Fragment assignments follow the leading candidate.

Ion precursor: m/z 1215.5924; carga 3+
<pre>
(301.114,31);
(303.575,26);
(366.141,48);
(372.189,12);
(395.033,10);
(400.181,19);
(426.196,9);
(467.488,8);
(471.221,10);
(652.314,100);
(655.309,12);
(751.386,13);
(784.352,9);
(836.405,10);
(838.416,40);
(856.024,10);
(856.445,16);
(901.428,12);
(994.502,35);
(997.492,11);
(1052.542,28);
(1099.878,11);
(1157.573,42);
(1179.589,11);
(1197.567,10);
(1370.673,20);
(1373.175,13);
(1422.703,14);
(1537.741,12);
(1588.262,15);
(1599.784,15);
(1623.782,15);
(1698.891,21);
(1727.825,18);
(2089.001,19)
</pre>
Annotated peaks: y6 at 652.314, y7 +V at 751.386, y8 +S at 838.416, y10 +GV at 994.502, y11 +Y at 1157.573, y13 +NV at 1370.673, y16 +EEV at 1727.825, y19 +DFV at 2089.001, y22++ +GLV at 1179.589, b3 +GEN at 301.114, b4 +V at 400.181, b5 +A at 471.221, b9 at 901.428, b7-H2O at 655.309, b8-H2O at 784.352, a4 at 372.189
Proposed peptide: GENVATTEVADTVGLVDFVEEVNVYGVSVPGHEGR
Match confidence: 90%
PTMs: none | Elemental formula: C158H246N42O57 | Explained intensity: 57% | Backbone bonds with an ion: 13 of 34 | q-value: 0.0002 | Protein: long-chain-fatty-acid--CoA ligase (SLC27A2, F1MQP2) | Protein's organism: Bos taurus | Order not fixed by the main ion series: G1-N3, T6-V9, A10-V13, G14-V16, D17-V19, E20-V22, N23-V24, G26-V27, P30-R35

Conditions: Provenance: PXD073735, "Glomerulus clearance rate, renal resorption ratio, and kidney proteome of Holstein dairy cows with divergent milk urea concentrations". The sample under study is from Bos taurus. The sample: strain: German Holstein; material: kidney cortex and medulla; medium: total mixed ration, 15% crude protein. Protease used: trypsin. The instrument in this experiment was Q Exactive HF.